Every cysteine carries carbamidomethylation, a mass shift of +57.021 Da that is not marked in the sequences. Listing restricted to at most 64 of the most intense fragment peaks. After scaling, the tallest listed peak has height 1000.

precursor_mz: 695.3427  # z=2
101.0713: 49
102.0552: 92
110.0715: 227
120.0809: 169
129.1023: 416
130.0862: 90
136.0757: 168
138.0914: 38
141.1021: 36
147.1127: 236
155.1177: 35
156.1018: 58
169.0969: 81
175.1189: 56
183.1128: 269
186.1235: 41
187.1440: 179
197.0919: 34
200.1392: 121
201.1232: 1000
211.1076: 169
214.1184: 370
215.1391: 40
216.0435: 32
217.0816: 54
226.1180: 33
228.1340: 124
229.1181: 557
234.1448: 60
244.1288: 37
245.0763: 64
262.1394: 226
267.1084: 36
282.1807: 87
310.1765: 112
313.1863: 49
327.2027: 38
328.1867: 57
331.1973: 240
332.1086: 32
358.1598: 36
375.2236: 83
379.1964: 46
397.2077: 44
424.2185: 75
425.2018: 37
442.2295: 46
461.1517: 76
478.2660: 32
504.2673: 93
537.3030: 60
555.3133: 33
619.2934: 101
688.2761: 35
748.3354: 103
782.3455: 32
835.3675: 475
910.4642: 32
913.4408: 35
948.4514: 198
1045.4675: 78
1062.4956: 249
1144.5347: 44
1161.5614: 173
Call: EVVNLSEDEIDK
Reliability: 99%
Modifications: none
Elemental formula: C58H96N14O25
Calculated monoisotopic mass: 1388.6671 Da
Explained intensity: 73%
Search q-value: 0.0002
Residues whose order the peaks leave open: E1-V2
Peak assignments:
147.1127 → y1
262.1394 → y2
375.2236 → y3
504.2673 → y4
619.2934 → y5
748.3354 → y6
835.3675 → y7
948.4514 → y8
1062.4956 → y9
1161.5614 → y10
229.1181 → b2
328.1867 → b3
442.2295 → b4
555.3133 → b5
129.1023 → y1-H2O
130.0862 → y1-NH3
244.1288 → y2-H2O
1045.4675 → y9-NH3
1144.5347 → y10-NH3
211.1076 → b2-H2O
310.1765 → b3-H2O
424.2185 → b4-H2O
425.2018 → b4-NH3
537.3030 → b5-H2O
102.0552 → a1
201.1232 → a2
186.1235 → int VN-CO
200.1392 → int NL-CO
214.1184 → int VN
217.0816 → int SE
228.1340 → int NL
245.0763 → int ED
313.1863 → int VVN
327.2027 → int VNL
332.1086 → int SED
358.1598 → int DEI
461.1517 → int SEDE

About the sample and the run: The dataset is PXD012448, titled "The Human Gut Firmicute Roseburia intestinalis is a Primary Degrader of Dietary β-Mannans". Species: Roseburia intestinalis L1-82. Sample conditions: strain: L1-82; genome: PRJNA30005; medium: YCFA with 0.5% acetylated galactoglucomannan; time: mid-exponential phase. Cleavage enzyme: trypsin. Note that the data were acquired on Q Exactive with HCD fragmentation.